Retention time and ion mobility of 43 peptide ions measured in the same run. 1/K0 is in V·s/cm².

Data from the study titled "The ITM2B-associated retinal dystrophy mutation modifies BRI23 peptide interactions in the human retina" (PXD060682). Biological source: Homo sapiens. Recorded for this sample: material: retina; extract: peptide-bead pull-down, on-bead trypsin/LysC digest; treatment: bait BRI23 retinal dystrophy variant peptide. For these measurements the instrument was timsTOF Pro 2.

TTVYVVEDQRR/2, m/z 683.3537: 12.6 min, 1/K0 1.005
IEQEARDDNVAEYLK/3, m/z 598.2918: 21.7 min, 1/K0 0.875
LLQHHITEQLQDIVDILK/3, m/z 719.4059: 41.0 min, 1/K0 0.977
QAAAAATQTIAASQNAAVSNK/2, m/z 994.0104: 16.1 min, 1/K0 1.195
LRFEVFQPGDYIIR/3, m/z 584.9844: 37.6 min, 1/K0 0.817
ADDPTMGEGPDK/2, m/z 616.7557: 8.8 min, 1/K0 0.904
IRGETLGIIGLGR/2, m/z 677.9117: 30.0 min, 1/K0 0.997
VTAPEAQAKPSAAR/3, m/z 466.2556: 7.6 min, 1/K0 0.814
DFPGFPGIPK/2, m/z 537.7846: 36.1 min, 1/K0 0.825
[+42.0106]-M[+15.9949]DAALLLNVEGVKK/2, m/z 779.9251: 36.1 min, 1/K0 1.118
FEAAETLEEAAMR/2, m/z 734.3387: 31.3 min, 1/K0 0.997
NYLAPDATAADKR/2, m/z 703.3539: 12.1 min, 1/K0 1.034
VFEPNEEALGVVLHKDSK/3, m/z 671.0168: 30.9 min, 1/K0 0.971
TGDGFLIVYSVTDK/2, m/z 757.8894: 37.0 min, 1/K0 1.039
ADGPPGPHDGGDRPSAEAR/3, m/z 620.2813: 7.1 min, 1/K0 0.826
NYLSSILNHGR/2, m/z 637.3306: 30.6 min, 1/K0 0.958
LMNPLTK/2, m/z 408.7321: 18.5 min, 1/K0 0.764
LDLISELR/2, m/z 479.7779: 33.8 min, 1/K0 0.847
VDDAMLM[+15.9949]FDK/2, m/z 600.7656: 31.9 min, 1/K0 0.909
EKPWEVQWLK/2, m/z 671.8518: 32.5 min, 1/K0 0.973
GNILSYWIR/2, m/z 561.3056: 41.0 min, 1/K0 0.898
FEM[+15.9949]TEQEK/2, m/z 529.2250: 11.5 min, 1/K0 0.881
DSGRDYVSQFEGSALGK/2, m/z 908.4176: 28.5 min, 1/K0 1.117
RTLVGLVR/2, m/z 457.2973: 16.6 min, 1/K0 0.843
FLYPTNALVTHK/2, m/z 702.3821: 27.2 min, 1/K0 1.021
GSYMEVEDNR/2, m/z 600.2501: 13.0 min, 1/K0 0.929
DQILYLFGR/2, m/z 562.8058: 38.6 min, 1/K0 0.890
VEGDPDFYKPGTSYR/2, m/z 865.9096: 18.4 min, 1/K0 1.063
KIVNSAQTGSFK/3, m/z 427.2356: 9.3 min, 1/K0 0.758
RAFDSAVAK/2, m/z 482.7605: 8.2 min, 1/K0 0.812
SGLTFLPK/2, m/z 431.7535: 28.3 min, 1/K0 0.775
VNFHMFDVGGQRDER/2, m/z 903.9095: 26.2 min, 1/K0 1.180
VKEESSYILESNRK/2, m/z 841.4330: 11.8 min, 1/K0 1.160
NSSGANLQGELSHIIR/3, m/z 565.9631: 31.9 min, 1/K0 0.850
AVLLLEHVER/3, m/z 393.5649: 25.4 min, 1/K0 0.756
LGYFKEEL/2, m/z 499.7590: 28.1 min, 1/K0 0.844
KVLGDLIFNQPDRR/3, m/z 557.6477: 26.3 min, 1/K0 0.857
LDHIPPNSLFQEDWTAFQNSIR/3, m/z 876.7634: 42.1 min, 1/K0 0.990
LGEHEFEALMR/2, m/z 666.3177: 28.6 min, 1/K0 0.978
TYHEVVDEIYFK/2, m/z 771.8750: 28.1 min, 1/K0 1.028
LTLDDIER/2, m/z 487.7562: 24.4 min, 1/K0 0.858
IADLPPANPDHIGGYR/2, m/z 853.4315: 22.2 min, 1/K0 1.072
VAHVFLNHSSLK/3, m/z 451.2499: 13.7 min, 1/K0 0.773